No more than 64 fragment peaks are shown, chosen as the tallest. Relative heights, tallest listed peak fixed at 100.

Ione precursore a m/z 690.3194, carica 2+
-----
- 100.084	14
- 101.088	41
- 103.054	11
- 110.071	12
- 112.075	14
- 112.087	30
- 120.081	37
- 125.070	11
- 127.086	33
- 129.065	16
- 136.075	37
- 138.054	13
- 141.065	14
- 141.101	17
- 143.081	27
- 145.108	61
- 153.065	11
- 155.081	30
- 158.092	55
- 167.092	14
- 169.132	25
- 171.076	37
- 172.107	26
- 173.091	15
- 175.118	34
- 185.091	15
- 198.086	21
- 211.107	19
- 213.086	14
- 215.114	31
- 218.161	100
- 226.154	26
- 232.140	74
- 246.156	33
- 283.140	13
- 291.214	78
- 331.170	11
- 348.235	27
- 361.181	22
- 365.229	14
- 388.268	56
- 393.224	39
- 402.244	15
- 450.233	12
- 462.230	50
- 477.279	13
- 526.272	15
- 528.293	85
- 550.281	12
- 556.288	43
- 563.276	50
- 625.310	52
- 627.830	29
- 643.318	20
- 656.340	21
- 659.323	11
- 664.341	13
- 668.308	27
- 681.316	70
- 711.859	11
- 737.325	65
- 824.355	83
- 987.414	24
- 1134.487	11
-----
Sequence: (itraq4)-TFYSC(pam)TTEGR
Match confidence: very likely
Modified residues: an iTRAQ 4-plex tag on the N-terminus and propionamide on C5
Share of listed intensity explained: 57%
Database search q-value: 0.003
Source protein: Fibronectin (FN1, P02751)
Position in protein: 370-379
Protein's organism: Homo sapiens
Measured neutral mass: 1378.624 Da
Order not fixed by the main ion series: none
What each peak is: 112.087 Imm-R-NH3; 120.081 Imm-F; 136.075 Imm-Y; 145.108 intact tag; 158.092 y_1-NH3; 175.118 y_1; 215.114 y_2-NH3; 218.161 a_1; 232.140 y_2; 246.156 b_1; 361.181 y_3; 365.229 a_2; 393.224 b_2; 462.230 y_4; 528.293 a_3; 556.288 b_3; 563.276 y_5; 625.310 b_4-H2O; 643.318 b_4; 681.316 parent-H2O++; 737.325 y_6; 824.355 y_7; 987.414 y_8; 1134.487 y_9

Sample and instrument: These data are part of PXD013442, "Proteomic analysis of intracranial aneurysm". Origin (species): Homo sapiens. Recorded for this sample: material: brain vessel tissue; groups in itraq mix: control and three intracranial aneurysm subgroups (pooled). Protease used: trypsin. Recorded with HCD fragmentation (instrument: LTQ Orbitrap).